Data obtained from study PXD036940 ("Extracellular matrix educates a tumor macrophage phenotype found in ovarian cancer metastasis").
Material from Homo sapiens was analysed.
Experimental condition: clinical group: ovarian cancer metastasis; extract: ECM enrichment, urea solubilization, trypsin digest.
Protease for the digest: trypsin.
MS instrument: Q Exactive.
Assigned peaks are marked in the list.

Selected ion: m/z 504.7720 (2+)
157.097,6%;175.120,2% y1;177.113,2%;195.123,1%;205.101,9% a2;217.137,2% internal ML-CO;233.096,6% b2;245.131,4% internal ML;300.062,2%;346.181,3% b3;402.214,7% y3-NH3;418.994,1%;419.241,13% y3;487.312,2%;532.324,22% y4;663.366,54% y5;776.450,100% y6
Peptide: TMLMLPFR (confidence 99%)
Mods: none
Calculated mass: 1007.5296 Da
Share of listed intensity explained: 94%
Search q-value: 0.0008
Measured neutral mass: 1007.529 Da
Peptide ends: one end was not made by the enzyme